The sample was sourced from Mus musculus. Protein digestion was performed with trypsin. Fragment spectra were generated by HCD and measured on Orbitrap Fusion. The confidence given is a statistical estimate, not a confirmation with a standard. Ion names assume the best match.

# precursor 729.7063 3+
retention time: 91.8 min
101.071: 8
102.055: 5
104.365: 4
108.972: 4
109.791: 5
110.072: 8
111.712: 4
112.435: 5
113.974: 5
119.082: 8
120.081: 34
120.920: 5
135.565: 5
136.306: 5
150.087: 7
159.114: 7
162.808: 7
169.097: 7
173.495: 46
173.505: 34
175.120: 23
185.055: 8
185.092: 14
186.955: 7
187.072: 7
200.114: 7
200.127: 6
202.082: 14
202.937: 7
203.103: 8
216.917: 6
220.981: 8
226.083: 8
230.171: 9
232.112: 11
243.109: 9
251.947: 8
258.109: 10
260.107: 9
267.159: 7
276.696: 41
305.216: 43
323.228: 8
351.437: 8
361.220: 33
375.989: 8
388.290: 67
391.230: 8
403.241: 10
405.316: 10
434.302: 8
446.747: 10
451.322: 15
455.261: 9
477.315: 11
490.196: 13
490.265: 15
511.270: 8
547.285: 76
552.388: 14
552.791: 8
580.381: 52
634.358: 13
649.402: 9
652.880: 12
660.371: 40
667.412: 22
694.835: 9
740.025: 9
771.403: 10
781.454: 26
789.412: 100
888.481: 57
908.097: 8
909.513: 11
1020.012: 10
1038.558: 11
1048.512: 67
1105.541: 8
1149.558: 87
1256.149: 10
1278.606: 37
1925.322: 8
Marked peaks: 175.12 (y1 +R), 361.22 (y3 +SV), 490.27 (y4 +E), 547.29 (y5 +G), 660.37 (y6 +I), 789.41 (y7 +E), 888.48 (y8 +V), 1048.51 (y9 +C[Carbamidomethyl]), 1149.56 (y10 +T), 1278.61 (y11 +E), 580.38 (b2 +K[TMTpro]F), 667.41 (b3 +S), 781.45 (b4 +N), 391.23 (b4(2+)), 909.51 (b5 +Q), 455.26 (b5(2+)), 1038.56 (b6 +E), 771.40 (y7-H2O), 694.84 (y12-H2O(2+)), 649.40 (b3-H2O), 446.75 (b5-NH3(2+)), 511.27 (b6-NH3(2+)), 405.32 (a1), 552.39 (a2), 187.07 (internal GE), 202.08 (internal SN), 232.11 (internal C[Carbamidomethyl]V-CO), 243.11 (internal NQ), 258.11 (internal QE), 260.11 (internal C[Carbamidomethyl]V), 490.20 (internal ETC[Carbamidomethyl]V), 101.07 (immonium Q), 102.06 (immonium E), 120.08 (immonium F), 305.22 (intact tag)
Ranked matches:
1) K[TMTpro]FSNQETC[Carbamidomethyl]VEIGESVR | almost certain
Elemental formula: C86[13C]7H152N24[15N]2O32S | Error: +0.4 ppm | Measured neutral mass: 2186.097 Da